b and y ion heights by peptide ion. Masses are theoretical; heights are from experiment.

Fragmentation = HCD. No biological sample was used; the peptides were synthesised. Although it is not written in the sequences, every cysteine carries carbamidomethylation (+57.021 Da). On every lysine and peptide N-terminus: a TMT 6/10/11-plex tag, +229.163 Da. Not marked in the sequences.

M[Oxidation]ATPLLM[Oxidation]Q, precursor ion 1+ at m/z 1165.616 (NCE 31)
147.076	3.0 [y1]
294.112	19.0 [y2]
377.206	23.0 [b1]
407.196	12.0 [y3]
448.243	31.0 [b2]
520.280	2.0 [y4]
549.290	100.0 [b3]
617.333	61.0 [y5]
646.343	2.0 [b4]
718.380	9.0 [y6]
759.427	46.0 [b5]
789.417	1.0 [y7]
872.511	46.0 [b6]

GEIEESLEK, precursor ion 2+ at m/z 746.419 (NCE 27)
287.192	17.0 [b1]
376.276	100.0 [y1]
416.234	76.0 [b2]
505.318	36.0 [y2]
529.318	41.0 [b3]
618.402	15.0 [y3]
658.361	47.0 [b4]
705.434	61.0 [y4]
787.404	53.0 [b5]
834.477	46.0 [y5]
874.436	22.0 [b6]
963.520	34.0 [y6]
987.520	19.0 [b7]
1076.604	30.0 [y7]
1116.562	36.0 [b8]

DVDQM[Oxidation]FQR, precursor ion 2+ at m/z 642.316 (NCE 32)
175.119	30.0 [y1]
303.178	4.0 [y2]
345.197	23.0 [b1]
444.266	8.0 [b2]
450.246	6.0 [y3]
559.292	100.0 [b3]
687.351	24.0 [b4]
725.340	28.0 [y5]
834.386	13.0 [b5]
840.367	4.0 [y6]
939.435	6.0 [y7]
981.455	7.0 [b6]
1109.513	6.0 [b7]

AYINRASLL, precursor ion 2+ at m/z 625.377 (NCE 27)
132.102	4.0 [y1]
245.186	20.0 [y2]
301.207	62.0 [b1]
332.218	6.0 [y3]
424.253	53.0 [b5++]
459.772	12.0 [b6++]
464.271	25.0 [b2]
503.288	37.0 [b7++]
559.356	4.0 [y5]
559.830	100.0 [b8++]
577.355	28.0 [b3]
673.399	16.0 [y6]
691.398	12.0 [b4]
786.483	17.0 [y7]
949.547	34.0 [y8]

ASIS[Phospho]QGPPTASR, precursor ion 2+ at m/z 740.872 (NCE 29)
175.119	100.0 [y1]
262.151	26.0 [y2]
301.207	89.0 [b1]
333.188	24.0 [y3]
388.239	66.0 [b2]
501.323	45.0 [b3]
628.341	94.0 [y6]
685.363	85.0 [y7]
813.421	88.0 [y8]
853.402	37.0 [b6]
1180.536	14.0 [y11]

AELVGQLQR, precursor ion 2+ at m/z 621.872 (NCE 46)
175.119	56.0 [y1]
301.207	32.0 [b1]
303.178	9.0 [y2]
416.262	6.0 [y3]
430.250	100.0 [b2]
543.334	90.0 [b3]
601.342	9.0 [y5]
642.402	35.0 [b4]
699.424	30.0 [b5]
700.410	16.0 [y6]
813.494	9.0 [y7]
827.482	15.0 [b6]
940.567	1.0 [b7]
942.537	3.0 [y8]

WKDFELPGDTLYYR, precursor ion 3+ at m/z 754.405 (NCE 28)
175.119	15.0 [y1]
338.182	2.0 [y2]
387.257	5.0 [b2++]
416.250	4.0 [b1]
444.771	100.0 [b3++]
492.743	16.0 [y8++]
501.246	3.0 [y3]
518.305	9.0 [b4++]
549.285	2.0 [y9++]
582.826	53.0 [b5++]
614.330	2.0 [y4]
639.368	67.0 [b6++]
687.895	2.0 [b7++]
715.377	34.0 [y5]
773.919	37.0 [b9++]
824.443	6.0 [b10++]
830.404	2.0 [y6]
880.985	8.0 [b11++]
887.426	4.0 [y7]
923.483	2.0 [y13++]
962.516	3.0 [b12++]
984.479	27.0 [y8]
1044.048	2.0 [b13++]
1164.645	2.0 [b5]
1277.729	3.0 [b6]
1373.674	5.0 [y11]